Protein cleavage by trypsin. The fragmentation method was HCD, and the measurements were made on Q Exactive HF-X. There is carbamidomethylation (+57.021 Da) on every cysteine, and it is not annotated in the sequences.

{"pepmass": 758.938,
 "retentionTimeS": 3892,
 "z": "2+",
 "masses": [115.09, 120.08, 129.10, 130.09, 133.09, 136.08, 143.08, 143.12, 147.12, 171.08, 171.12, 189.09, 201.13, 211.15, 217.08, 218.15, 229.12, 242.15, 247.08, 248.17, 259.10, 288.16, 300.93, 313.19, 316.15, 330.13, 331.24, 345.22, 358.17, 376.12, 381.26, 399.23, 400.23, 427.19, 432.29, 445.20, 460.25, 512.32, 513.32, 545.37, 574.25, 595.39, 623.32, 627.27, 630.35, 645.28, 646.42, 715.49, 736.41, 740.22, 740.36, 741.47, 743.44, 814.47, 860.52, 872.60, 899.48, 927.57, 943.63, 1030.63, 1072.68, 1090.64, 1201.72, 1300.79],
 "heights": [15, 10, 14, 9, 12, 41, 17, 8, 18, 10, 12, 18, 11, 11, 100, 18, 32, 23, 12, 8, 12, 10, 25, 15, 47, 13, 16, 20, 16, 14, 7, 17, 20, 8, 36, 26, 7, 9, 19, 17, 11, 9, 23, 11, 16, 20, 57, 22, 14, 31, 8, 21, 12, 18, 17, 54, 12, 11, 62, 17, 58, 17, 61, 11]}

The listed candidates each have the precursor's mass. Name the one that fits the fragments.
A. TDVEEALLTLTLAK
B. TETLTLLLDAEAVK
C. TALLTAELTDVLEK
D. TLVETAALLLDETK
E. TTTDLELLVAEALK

A, peptide TDVEEALLTLTLAK.

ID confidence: very strong, 99%
Assigned peaks: y1 +K (147.12) | y2 +A (218.15) | y3 +L (331.24) | y4 +T (432.29) | y5 +L (545.37) | y6 +T (646.42) | y8 +LL (872.60) | y9 +A (943.63) | y10 +E (1072.68) | y11 +E (1201.72) | y12 +V (1300.79) | b2 +TD (217.08) | b3 +V (316.15) | b4 +E (445.20) | b5 +E (574.25) | b6 +A (645.28) | y1-H2O (129.10) | y1-NH3 (130.09) | y2-NH3 (201.13) | b4-H2O (427.19) | b6-H2O (627.27) | b7-H2O (740.36) | a2 (189.09) | a3 (288.16) | int(VE) (229.12) | int(EE) (259.10) | int(EEA) (330.13) | int(VEE) (358.17)
Looks chimeric with: GLAALYLAIGLDPTK (2+), giving b2 (171.12) | b3 (242.15) | y2 (248.17) | b4 (313.19) | y3 (345.22) | y4 (460.25) | y6 (630.35) | y7 (743.44) | y8 (814.47) | y9 (927.57)